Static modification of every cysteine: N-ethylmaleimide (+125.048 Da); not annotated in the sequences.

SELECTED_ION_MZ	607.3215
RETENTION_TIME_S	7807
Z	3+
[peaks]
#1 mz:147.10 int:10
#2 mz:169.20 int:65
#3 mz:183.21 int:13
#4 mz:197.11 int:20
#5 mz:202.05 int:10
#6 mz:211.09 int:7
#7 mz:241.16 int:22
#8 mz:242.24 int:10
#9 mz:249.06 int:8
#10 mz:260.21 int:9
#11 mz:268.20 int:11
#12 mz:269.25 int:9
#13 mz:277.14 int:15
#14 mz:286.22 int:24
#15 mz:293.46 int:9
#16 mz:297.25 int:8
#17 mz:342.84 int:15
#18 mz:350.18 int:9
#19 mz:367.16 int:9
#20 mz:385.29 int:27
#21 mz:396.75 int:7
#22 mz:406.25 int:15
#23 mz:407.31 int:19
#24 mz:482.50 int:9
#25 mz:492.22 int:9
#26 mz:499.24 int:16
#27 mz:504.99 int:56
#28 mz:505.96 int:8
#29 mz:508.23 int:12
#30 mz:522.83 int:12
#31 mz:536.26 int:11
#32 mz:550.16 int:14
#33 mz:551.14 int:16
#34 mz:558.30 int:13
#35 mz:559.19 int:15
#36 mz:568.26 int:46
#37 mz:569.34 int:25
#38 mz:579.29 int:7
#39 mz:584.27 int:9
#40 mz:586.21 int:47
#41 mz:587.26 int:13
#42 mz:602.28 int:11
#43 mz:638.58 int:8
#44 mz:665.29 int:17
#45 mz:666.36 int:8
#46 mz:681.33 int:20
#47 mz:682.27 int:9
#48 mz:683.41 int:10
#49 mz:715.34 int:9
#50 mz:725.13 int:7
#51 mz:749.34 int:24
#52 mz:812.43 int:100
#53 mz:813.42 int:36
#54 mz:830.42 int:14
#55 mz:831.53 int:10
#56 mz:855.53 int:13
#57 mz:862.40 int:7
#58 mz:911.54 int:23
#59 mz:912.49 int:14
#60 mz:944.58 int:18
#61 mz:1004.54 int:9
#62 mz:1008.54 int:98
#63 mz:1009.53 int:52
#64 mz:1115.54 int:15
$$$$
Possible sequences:
- [Acetyl]-ENVNSLLPVFEEFLK	probable, 90%
Theoretical neutral mass: 1818.9404 Da; Order not fixed by the main ion series: E1-N2, L6-P8, V9-F10
Ion assignments:
ion	m/z
y6 or b7	812.43
y8 or b9	1008.54
y8^2 or b9^2	504.99
b5	586.21
b5-H2O	568.26
b3	385.29
b2	286.22
y7	911.54
b6-H2O	681.33
y3	407.31
y5	665.29
b4	499.24
y7 M+1	912.49
a5	558.30
b5 M+1	587.26
y4	536.26
y1	147.10
b6-H2O M+1	682.27
y2	260.21
b3-H2O	367.16
y5 M+1	666.36

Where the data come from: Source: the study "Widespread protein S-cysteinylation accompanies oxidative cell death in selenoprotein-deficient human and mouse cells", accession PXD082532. The study's record names Homo sapiens and Mus musculus. Sample details: extract: in-gel tryptic digest. Proteolysis was carried out with trypsin. Spectra from Orbitrap Fusion Lumos, fragmentation method HCD. The fragment scans are low resolution (about ±0.5 m/z).